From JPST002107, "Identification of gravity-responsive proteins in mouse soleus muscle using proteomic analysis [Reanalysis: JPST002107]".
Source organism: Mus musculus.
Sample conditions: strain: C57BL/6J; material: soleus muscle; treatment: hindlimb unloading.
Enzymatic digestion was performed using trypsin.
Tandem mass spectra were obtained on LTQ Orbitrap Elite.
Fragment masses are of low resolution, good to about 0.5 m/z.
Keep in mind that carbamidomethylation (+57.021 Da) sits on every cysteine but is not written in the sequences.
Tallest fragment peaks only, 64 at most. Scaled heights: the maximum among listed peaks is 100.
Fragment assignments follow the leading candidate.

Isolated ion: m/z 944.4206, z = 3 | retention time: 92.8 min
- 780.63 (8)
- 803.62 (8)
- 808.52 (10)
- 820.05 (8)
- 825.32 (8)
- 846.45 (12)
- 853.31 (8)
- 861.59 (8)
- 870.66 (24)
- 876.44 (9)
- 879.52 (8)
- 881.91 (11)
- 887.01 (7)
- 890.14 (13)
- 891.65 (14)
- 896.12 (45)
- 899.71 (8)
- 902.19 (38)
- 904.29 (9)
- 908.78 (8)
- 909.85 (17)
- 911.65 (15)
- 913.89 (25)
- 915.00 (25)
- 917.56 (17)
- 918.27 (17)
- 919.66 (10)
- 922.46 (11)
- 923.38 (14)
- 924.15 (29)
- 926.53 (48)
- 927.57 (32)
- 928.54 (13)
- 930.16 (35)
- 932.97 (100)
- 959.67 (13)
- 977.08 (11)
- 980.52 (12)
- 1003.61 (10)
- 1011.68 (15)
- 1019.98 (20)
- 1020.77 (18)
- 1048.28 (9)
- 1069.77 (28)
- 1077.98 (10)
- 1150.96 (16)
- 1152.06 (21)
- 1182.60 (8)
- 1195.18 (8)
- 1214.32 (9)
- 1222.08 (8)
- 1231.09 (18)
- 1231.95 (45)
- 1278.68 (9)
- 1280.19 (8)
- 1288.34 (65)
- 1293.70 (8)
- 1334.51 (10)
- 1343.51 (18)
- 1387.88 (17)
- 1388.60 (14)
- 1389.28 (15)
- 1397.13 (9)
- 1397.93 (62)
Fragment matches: {"b(15)++": 926.53, "y(20)++": 1069.77, "y(16)++": 870.66, "y(19)++": 1019.98, "y(22)++": 1231.09, "y(21)++": 1150.96, "b(11)-H2O": 1388.60, "b(7)-H2O": 846.45, "y(10)": 980.52, "b(16)++": 977.08, "y(8)": 808.52, "b(18)++": 1048.28, "b(23)++ or y(23)-H2O++": 1278.68, "b(22)++ or y(22)-H2O++": 1222.08, "y(9)": 879.52, "y(12)": 1182.60, "b(13)++": 825.32}
First choice: EKLCYVALDFENEMATAASSSSLEK + a calcium ion in place of two protons (+37.947 Da) (site open)
Estimated probability: 90%
Not ruled out: none close
Neutral mass: 2830.240 Da